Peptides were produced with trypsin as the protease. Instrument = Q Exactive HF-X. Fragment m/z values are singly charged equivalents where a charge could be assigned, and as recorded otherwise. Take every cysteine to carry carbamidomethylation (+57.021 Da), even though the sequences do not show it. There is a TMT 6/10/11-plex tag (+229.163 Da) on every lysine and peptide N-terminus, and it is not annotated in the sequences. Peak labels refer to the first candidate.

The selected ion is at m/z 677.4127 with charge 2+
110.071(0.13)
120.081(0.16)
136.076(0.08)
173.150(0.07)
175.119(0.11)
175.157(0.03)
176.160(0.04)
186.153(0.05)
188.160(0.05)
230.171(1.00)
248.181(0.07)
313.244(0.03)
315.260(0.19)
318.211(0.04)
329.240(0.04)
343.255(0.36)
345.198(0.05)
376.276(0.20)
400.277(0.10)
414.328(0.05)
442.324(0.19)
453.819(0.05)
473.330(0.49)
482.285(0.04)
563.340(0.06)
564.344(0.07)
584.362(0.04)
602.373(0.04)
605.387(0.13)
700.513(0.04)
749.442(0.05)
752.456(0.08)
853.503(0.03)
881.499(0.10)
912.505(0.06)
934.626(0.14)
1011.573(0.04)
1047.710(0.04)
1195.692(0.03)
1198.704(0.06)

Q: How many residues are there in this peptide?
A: Length: 7 residues.

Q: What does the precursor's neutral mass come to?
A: 1352.811 Da, from (m/z − 1.00728) × 2.

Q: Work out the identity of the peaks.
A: 120.081 is imm. F, 136.076 is imm. Y, 230.171 is tag ion, 315.260 is a1, 343.255 is b1, 376.276 is y1, 414.328 is a2, 442.324 is b2, 473.330 is y2, 584.362 is y3-18, 602.373 is y3, 605.387 is b3, 749.442 is y4, 752.456 is b4, 853.503 is a5, 881.499 is b5, 912.505 is y5, 1011.573 is y6

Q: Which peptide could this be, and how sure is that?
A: LVYFEPK (99%)